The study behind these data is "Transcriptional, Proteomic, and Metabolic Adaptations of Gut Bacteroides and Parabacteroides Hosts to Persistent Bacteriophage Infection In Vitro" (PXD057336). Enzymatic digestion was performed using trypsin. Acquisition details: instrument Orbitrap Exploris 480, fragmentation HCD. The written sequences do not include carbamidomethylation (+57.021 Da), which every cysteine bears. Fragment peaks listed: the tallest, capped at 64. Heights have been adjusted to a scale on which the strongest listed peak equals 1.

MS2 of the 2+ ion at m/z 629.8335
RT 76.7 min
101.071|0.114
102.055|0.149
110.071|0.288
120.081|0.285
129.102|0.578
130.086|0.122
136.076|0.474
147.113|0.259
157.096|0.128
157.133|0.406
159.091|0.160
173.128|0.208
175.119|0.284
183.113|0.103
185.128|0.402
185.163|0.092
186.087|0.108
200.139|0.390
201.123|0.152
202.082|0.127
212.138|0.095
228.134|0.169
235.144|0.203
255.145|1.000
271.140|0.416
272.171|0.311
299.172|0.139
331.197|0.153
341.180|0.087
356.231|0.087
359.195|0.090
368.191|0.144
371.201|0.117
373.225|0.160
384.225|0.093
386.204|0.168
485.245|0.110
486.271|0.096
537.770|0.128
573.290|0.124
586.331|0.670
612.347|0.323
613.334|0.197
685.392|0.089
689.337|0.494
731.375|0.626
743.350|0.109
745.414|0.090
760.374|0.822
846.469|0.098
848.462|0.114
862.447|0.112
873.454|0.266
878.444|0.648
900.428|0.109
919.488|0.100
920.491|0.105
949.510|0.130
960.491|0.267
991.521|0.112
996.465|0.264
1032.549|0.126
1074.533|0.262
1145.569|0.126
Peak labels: {"147.113": "y1 +K", "371.201": "y3 +HS", "485.245": "y4 +N", "689.337": "y6 +GF", "760.374": "y7 +A", "873.454": "y8 +L", "960.491": "y9 +S", "1074.533": "y10 +N", "537.770": "y10 2+", "1145.569": "y11 +A", "573.290": "y11 2+", "185.128": "b2 +IA", "299.172": "b3 +N", "386.204": "b4 +S", "129.102": "y1-H2O", "130.086": "y1-NH3", "743.350": "y7-NH3", "368.191": "b4-H2O", "157.133": "a2", "110.071": "immonium H", "120.081": "immonium F"}
Match: IANSLAGFNHSK (0.99)
PTMs: none
Calculated monoisotopic mass: 1257.6466 Da
Bond coverage: 9 of 11
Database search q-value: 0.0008
Precursor neutral mass: 1257.652 Da
Peptide ends: one end was not made by the enzyme
Residues the ladder does not order: G7-F8, H10-S11